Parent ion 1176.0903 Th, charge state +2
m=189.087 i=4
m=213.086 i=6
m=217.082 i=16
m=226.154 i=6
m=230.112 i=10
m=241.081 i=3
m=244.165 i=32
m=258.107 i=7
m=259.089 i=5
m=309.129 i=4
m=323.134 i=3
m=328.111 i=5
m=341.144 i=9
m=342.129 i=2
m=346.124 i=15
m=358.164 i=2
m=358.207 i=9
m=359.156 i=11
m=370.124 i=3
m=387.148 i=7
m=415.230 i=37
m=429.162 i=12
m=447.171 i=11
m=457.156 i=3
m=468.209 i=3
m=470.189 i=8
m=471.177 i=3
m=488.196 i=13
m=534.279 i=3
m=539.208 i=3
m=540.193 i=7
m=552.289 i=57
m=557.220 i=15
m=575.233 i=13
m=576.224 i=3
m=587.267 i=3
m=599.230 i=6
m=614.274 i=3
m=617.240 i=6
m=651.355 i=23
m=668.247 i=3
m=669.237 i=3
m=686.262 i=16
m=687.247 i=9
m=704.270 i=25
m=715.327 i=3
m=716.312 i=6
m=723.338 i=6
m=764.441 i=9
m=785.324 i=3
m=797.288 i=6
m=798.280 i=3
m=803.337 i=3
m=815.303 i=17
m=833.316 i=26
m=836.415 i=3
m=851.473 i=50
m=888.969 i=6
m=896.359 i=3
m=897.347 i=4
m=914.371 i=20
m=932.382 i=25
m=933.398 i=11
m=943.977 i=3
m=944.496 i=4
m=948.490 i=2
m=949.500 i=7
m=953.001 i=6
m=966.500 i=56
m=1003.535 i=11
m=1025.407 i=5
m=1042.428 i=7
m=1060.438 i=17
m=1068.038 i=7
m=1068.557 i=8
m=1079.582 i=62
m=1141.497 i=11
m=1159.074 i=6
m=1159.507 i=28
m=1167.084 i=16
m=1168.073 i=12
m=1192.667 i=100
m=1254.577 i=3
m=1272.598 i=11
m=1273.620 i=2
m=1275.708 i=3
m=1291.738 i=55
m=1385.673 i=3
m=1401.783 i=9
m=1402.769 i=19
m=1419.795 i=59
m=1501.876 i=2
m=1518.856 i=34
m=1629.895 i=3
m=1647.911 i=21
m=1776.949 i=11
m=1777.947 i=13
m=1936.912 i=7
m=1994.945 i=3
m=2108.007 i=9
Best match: SEETQEEVQVLLDSLVHGNPK
Reliability: 99%
Chemical formula: C100H163N27O38
Theoretical neutral mass: 2350.1652 Da
Bonds covered: 18 of 20
From protein: Armadillo-like helical domain containing protein 1 (ARMH1, Q6PIY5)
Position in protein: 161-181
Observed mass: 2350.166 Da
Peak annotations: 189.09 = a2 | 217.08 = b2 | 226.15 = y2-H2O | 230.11 = int TQ | 244.17 = y2 | 258.11 = int QE | 309.13 = int HGN | 328.11 = b3-H2O | 341.14 = int ETQ-H2O | 346.12 = b3 | 358.21 = y3 | 359.16 = int ETQ | 387.15 = int QEE | 415.23 = y4 | 429.16 = b4-H2O | 447.17 = b4 | 488.20 = int EETQ | 552.29 = y5 | 557.22 = b5-H2O | 575.23 = b5 | 651.36 = y6 | 686.26 = b6-H2O | 687.25 = b6-NH3 | 704.27 = b6 | 764.44 = y7 | 815.30 = b7-H2O | 833.32 = b7 | 851.47 = y8 | 888.97 = y16²⁺ | 914.37 = b8-H2O | 932.38 = b8 | 944.50 = y17-NH3²⁺ | 948.49 = y9-H2O | 953.00 = y17²⁺ | 966.50 = y9 | 1003.54 = y18²⁺ | 1042.43 = b9-H2O | 1060.44 = b9 | 1068.04 = y19²⁺ | 1079.58 = y10 | 1141.50 = b10-H2O | 1159.51 = b10 | 1167.08 = p-H2O²⁺ | 1192.67 = y11 | 1254.58 = b11-H2O | 1272.60 = b11 | 1291.74 = y12 | 1385.67 = b12 | 1401.78 = y13-H2O | 1402.77 = y13-NH3 | 1419.80 = y13 | 1518.86 = y14 | 1629.90 = y15-H2O | 1647.91 = y15 | 1776.95 = y16 | 1777.95 = y16 M+1 | 2108.01 = b19

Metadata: Source organism: Homo sapiens. Digestion: trypsin. Fragmented by HCD.